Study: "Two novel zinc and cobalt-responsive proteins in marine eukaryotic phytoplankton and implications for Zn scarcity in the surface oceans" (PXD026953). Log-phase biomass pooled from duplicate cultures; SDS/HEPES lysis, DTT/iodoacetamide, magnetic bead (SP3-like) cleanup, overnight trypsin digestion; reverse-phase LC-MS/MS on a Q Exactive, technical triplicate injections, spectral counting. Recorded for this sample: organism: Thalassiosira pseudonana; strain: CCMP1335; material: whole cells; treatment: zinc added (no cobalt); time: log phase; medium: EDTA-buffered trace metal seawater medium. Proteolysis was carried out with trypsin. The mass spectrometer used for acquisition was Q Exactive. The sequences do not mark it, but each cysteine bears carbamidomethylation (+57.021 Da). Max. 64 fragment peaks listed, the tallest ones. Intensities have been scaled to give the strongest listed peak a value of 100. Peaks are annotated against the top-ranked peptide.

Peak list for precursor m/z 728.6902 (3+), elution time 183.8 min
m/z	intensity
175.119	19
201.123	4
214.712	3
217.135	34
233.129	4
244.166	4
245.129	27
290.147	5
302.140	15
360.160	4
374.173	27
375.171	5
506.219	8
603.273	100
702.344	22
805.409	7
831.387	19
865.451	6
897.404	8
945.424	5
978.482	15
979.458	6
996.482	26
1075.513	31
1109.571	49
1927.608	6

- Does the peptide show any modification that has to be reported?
  No, none.

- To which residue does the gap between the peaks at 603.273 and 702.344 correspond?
  Observed difference: 99.071. Matching residue: valine (V). Residue mass: 99.068.

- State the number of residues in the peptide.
  Length: 19 residues.

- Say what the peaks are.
  m/z 175.12: y(1)
m/z 290.15: y(2)
m/z 506.22: y(4)
m/z 603.27: y(5)
m/z 302.14: y(5) 2+
m/z 702.34: y(6)
m/z 831.39: y(7)
m/z 1075.51: y(9)
m/z 245.13: b(2)
m/z 360.16: b(3)
m/z 897.40: b(8)
m/z 996.48: b(9)
m/z 1109.57: b(10)
m/z 978.48: b(9)-H2O
m/z 217.14: a(2)
m/z 374.17: internal-PFE

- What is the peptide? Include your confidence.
  - MLDLGTHEVLPFEVPSEDR - very high

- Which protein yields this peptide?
  GS catalytic domain-containing protein (GLNN, B8CGK1, Thalassiosira pseudonana), residues 360 to 378.